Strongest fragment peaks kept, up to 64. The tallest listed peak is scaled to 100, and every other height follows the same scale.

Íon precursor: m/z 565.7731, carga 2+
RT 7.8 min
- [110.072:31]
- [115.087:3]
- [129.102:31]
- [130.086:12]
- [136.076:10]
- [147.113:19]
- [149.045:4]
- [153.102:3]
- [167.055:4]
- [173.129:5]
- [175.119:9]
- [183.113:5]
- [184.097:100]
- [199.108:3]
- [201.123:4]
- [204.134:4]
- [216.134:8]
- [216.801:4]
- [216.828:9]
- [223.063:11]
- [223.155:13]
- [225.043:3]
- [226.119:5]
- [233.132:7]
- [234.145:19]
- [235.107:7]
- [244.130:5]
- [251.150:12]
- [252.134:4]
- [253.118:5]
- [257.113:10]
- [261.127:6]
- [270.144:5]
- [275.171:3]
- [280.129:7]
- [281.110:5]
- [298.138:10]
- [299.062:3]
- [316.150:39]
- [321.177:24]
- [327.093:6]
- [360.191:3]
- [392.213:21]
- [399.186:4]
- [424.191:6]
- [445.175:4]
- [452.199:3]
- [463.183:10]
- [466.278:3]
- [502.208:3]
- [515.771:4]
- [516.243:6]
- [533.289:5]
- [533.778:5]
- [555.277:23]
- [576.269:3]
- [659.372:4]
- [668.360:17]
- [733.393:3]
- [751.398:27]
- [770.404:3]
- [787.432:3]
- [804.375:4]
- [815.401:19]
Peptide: SK[Succinyl]M[Oxidation]IYASSK
Probability correct: 99%
Mods: succinylation on K2 and oxidation on M3 | Calculated mass: 1129.5325 Da | Share of listed intensity explained: 47% | Bond coverage: 7 of 8 | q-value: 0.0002 | Precursor neutral mass: 1129.532 Da | Residues whose order the peaks leave open: S1-K2
Ion assignments: y1-18 = 129.102; y1-17 = 130.086; immonium Y = 136.076; y1 = 147.113; y2-18 = 216.134; y2 = 234.145; b4-17^2 = 280.129; b2-18 = 298.138; b2 = 316.150; y3 = 321.177; y4 = 392.213; b3-64 = 399.186; int. M[Oxidation]IY = 424.191; b3-18 = 445.175; b3 = 463.183; y5 = 555.277; b4 = 576.269; y6 = 668.360; y7-64 = 751.398; y7 = 815.401

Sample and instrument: Sampled organism(s): Mus musculus. The sample: strain: C57BL/6; material: brain tissue; treatment: sham (saline injection); time: 3 days after surgery; extract: succinyllysine-enriched peptides. Digested with trypsin. How were the spectra acquired? On Q Exactive HF, using HCD.